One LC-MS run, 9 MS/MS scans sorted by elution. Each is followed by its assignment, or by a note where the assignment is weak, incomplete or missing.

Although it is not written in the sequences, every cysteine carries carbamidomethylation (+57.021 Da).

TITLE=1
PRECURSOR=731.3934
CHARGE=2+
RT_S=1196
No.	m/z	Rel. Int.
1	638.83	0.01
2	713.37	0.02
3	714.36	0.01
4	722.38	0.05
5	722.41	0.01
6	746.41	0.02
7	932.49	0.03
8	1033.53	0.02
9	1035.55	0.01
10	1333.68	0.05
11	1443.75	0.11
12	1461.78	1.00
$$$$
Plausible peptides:
- KGSGVTWNTLKDR: 90%
Assigned peaks: y6 746.41 | y7 +W 932.49 | y8 +T 1033.53 | y11^2+ +SGV 638.83 | y12 +G 1333.68 | precursor 1461.78

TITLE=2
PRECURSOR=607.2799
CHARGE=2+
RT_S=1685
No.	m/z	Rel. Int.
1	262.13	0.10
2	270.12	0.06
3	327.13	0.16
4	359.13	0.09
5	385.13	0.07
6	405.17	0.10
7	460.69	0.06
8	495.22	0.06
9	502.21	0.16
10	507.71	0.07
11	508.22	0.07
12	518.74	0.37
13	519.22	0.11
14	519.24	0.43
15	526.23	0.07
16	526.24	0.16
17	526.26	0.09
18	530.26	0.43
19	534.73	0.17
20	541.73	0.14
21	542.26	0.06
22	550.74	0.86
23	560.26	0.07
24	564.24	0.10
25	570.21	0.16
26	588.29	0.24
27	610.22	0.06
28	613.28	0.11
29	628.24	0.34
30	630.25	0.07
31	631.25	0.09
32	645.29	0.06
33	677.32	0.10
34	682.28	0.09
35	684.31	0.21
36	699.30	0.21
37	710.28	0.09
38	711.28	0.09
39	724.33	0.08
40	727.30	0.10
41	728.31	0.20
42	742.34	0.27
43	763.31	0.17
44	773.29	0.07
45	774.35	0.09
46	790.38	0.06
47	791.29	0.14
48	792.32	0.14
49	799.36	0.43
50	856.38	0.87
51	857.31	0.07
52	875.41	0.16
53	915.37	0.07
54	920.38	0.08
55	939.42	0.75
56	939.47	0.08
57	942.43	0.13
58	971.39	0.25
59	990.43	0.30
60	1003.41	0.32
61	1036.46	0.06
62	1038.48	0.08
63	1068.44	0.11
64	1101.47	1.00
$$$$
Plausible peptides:
- IPM[Oxidation]GGPDGYYK: 90%
- LPM[Oxidation]GGPDGYYK: 10%
I/L variants: identical fragment masses.
Assigned peaks, taking the likeliest candidate: y4 530.26 | y5 +D 645.29 | y6 +P 742.34 | y7 +G 799.36 | y8 +G 856.38 | y9 +M[Oxidation] 1003.41 | y9^2+ 502.21 | y10^2+ +P 550.74 | y6-H2O 724.33 | y9-CH4SO 939.42 | y10-CH4SO 1036.46 | y10-CH4SO^2+ 518.74 | y10-H2O^2+ 541.73 | b8-CH4SO 677.32 | int(GGPD) 327.13 | y10-CH4SO^2+ isotope 519.24

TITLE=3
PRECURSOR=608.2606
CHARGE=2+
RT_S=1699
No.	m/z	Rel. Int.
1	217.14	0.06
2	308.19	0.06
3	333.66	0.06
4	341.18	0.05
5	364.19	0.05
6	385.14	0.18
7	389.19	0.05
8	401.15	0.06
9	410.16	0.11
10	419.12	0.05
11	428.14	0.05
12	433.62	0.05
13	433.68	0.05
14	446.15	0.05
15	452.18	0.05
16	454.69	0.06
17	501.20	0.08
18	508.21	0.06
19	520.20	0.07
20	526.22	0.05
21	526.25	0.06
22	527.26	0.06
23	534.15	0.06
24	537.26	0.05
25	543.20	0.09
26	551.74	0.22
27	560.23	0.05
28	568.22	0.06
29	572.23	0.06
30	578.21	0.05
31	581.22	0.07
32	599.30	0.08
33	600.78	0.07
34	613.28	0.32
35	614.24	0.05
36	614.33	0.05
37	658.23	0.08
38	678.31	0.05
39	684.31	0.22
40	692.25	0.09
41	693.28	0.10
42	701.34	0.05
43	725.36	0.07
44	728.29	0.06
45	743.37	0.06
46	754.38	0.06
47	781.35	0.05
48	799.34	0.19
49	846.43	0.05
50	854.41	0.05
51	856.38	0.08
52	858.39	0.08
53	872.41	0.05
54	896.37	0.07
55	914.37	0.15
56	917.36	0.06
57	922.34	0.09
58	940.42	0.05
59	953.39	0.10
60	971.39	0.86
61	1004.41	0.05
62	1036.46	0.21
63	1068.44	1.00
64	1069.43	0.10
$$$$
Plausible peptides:
- FPGDDASYTDK: 99%
Assigned peaks: y4 526.25 | y5 +S 613.28 | y6 +A 684.31 | y7 +D 799.34 | y8 +D 914.37 | y9 +G 971.39 | y10 +P 1068.44 | b10 1069.43 | y6-H2O^2+ 333.66 | y7-H2O 781.35 | y8-H2O 896.37 | y9-H2O 953.39 | y10-NH3^2+ 526.22 | a2 217.14 | int(PGDD) 385.14 | int(PGDDAS) 543.20

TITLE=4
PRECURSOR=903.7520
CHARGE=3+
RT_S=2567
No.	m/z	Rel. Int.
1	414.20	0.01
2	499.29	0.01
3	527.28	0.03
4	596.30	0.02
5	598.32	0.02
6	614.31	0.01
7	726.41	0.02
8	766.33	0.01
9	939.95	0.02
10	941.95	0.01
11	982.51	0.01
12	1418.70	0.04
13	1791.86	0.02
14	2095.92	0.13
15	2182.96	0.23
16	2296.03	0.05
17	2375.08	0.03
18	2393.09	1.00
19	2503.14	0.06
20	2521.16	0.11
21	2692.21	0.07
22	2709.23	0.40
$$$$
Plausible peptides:
- TSQPISGCSNCVSWYQQKPGEAPK: 90%
Assigned peaks: y6 598.32 | y7 +K 726.41 | y12 1418.70 | y15 +NCV 1791.86 | y16^2+ +S 939.95 | y18 +GC 2095.92 | y19 +S 2182.96 | y20 +I 2296.03 | y21 +P 2393.09 | y22 +Q 2521.16 | b4 414.20 | b5 +I 527.28 | b6 +S 614.31 | y21-H2O 2375.08 | y22-H2O 2503.14 | b6-H2O 596.30 | precursor 2709.23

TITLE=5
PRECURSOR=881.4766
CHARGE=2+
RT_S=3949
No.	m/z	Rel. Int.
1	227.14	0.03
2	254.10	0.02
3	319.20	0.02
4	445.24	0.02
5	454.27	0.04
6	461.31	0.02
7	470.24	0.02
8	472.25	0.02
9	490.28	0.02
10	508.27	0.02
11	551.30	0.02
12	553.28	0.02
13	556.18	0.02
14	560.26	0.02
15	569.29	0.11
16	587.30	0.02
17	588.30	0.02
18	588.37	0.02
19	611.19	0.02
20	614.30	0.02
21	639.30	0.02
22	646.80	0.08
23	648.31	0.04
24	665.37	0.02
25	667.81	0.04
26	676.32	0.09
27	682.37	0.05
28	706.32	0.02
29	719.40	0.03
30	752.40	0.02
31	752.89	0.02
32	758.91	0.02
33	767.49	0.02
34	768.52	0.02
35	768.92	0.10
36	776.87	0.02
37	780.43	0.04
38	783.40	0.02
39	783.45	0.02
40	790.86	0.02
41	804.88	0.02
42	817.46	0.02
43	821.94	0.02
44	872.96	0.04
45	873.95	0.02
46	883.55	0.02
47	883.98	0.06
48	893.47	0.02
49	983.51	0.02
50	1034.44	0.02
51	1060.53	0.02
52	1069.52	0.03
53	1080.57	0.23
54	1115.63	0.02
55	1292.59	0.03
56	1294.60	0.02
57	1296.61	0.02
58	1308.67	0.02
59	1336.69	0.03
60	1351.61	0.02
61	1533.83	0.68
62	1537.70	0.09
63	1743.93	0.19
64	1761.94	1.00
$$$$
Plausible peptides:
- EVPKDIPMTYSLQLK: 90%
Assigned peaks: y5 588.37 | y8 +MTY 983.51 | y9 +P 1080.57 | y11 +DI 1308.67 | y13 +PK 1533.83 | b4 454.27 | b5 +D 569.29 | b6 +I 682.37 | y13-NH3^2+ 758.91 | precursor-NH3^2+ 872.96 | precursor 1761.94

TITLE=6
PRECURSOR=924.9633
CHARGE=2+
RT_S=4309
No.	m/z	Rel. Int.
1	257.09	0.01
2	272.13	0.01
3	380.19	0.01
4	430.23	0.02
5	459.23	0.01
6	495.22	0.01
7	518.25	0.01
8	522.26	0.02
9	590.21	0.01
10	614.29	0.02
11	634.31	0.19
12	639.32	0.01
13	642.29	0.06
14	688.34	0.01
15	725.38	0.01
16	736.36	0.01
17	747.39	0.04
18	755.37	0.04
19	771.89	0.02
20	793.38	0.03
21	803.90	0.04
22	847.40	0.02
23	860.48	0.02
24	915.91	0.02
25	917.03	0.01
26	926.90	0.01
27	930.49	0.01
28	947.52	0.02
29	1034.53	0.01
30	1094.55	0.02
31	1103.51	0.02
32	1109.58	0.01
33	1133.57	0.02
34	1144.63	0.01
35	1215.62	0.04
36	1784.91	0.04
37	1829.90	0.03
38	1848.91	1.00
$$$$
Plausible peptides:
- IEHDFLM[Oxidation]SLLPSSSTR: 99%
Assigned peaks: y6 634.31 | y7 +L 747.39 | y8 +L 860.48 | y9 +S 947.52 | y10 +M[Oxidation] 1094.55 | y14^2+ 803.90 | b3 +IEH 380.19 | b4 +D 495.22 | b5 +F 642.29 | b6 +L 755.37 | b10 1215.62 | y9-NH3 930.49 | y14-CH4SO^2+ 771.89 | a5 614.29 | precursor 1848.91

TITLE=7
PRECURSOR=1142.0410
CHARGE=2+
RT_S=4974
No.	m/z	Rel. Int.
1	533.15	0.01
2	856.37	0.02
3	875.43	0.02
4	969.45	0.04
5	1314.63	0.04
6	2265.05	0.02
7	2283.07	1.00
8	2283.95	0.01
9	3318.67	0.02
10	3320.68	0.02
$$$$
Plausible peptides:
- CPDCPILLPLNDPNGLESMK: 60%
- other: 40%
Assigned peaks: y8 875.43 | y12 1314.63 | b4 533.15 | b7 +PIL 856.37 | b8 +L 969.45 | precursor 2283.07

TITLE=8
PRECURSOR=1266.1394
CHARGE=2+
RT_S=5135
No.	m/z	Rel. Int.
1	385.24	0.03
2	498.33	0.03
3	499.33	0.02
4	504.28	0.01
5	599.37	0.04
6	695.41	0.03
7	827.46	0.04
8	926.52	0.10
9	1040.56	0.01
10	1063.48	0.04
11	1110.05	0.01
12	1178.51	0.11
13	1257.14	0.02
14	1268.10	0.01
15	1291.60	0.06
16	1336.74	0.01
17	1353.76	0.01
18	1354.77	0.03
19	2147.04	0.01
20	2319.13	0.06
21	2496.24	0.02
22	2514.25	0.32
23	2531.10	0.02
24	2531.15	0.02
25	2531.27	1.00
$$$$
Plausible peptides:
- VITAITNNVNSLIDTDDDLDTLR: 99%
Assigned peaks: y4 504.28 | y9 1063.48 | y10 +D 1178.51 | y11 +I 1291.60 | y19 2147.04 | y21 +TA 2319.13 | b4 385.24 | b5 +I 498.33 | b6 +T 599.37 | b8 +NN 827.46 | b9 +V 926.52 | b10 +N 1040.56 | b13 +SLI 1353.76 | b7-H2O 695.41 | b13-NH3 1336.74 | precursor-H2O^2+ 1257.14 | precursor 2531.27

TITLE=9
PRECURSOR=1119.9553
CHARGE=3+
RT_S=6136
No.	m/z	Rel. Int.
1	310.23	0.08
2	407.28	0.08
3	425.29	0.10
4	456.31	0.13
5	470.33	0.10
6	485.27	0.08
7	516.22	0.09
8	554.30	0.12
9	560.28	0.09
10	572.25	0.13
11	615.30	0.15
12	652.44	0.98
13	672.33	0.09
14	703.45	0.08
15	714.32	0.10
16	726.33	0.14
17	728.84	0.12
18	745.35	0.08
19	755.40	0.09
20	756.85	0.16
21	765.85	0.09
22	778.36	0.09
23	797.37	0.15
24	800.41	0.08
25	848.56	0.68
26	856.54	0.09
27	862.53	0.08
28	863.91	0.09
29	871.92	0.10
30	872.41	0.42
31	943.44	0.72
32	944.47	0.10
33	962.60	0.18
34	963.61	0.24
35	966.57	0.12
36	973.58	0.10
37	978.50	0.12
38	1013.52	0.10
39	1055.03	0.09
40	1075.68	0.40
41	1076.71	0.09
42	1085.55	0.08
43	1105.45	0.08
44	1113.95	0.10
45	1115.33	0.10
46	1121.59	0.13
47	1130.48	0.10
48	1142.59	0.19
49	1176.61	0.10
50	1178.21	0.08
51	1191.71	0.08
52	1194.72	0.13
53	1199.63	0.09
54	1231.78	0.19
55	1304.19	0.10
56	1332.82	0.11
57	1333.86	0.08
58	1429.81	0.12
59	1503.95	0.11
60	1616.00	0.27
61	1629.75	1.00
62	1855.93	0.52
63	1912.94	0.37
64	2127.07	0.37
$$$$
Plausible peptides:
- ATLDVDEAGAEASAATGVLIGLTGVLNPVPVPVLK: 90%
Assigned peaks: y4 456.31 | y6 +PV 652.44 | y8 +PV 848.56 | y9 +N 962.60 | y10 +L 1075.68 | y12 +GV 1231.78 | y13 +T 1332.82 | y16 +IGL 1616.00 | y30^2+ 1429.81 | b6 615.30 | b9 +EAG 872.41 | b10 +A 943.44 | b18 1629.75 | b20 +LI 1855.93 | b21 +G 1912.94 | b23 +LT 2127.07 | y17-NH3^2+ 856.54 | b7-H2O 726.33 | b8-H2O 797.37 | precursor-H2O^3+ 1113.95

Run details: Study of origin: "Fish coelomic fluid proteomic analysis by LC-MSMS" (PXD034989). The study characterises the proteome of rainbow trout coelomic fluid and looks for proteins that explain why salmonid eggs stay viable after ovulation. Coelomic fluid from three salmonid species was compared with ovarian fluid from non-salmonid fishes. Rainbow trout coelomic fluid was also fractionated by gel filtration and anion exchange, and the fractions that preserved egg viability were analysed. The enzyme used for digestion was trypsin. These spectra were measured on timsTOF Pro.